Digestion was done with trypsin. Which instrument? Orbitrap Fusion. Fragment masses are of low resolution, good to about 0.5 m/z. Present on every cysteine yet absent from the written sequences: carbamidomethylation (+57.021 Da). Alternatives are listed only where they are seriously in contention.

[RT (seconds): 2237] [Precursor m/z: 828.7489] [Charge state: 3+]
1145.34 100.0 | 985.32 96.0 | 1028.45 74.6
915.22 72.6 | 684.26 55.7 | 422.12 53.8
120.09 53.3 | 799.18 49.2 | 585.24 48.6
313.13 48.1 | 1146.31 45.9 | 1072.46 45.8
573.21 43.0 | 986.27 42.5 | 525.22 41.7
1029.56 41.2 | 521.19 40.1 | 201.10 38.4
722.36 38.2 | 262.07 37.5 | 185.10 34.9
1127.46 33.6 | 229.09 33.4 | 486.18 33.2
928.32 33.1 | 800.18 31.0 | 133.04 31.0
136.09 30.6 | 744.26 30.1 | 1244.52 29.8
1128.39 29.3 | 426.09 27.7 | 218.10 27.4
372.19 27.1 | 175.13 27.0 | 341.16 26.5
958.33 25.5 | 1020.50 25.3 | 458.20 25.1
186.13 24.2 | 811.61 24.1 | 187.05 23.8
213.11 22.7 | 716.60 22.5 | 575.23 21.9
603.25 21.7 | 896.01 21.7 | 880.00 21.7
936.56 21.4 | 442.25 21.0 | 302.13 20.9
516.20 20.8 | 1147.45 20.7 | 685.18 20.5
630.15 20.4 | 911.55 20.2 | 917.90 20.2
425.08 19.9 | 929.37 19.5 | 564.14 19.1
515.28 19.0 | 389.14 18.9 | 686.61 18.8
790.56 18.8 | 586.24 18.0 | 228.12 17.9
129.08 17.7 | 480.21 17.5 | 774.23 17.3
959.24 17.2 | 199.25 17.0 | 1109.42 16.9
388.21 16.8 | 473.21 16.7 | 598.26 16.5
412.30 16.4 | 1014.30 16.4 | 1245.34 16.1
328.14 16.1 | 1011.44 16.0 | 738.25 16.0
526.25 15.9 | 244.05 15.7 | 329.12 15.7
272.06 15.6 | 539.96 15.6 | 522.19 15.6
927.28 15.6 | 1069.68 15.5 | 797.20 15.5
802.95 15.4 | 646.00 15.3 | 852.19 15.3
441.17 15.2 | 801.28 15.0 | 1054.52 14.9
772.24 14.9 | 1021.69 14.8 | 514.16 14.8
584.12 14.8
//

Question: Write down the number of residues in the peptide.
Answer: 22 residues long.

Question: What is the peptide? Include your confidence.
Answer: {"LAQLVGEGFLVIVCGEDYVCSR": "confident, 99%"}

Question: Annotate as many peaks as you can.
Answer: 175.13 y1 | 262.07 y2 | 422.12 y3 | 521.19 y4 | 684.26 y5 | 799.18 y6 | 928.32 y7 | 985.32 y8 | 1145.34 y9 | 573.21 y9++ | 1244.52 y10 | 185.10 b2 | 313.13 b3 | 525.22 b5 | 1028.45 b10 | 244.05 y2-H2O | 1011.44 b10-NH3 | 120.09 immonium F | 136.09 immonium Y | 522.19 y4 isotope | 526.25 b5 isotope | 685.18 y5 isotope | 800.18 y6 isotope | 929.37 y7 isotope | 986.27 y8 isotope | 1029.56 b10 isotope | 1146.31 y9 isotope | 1245.34 y10 isotope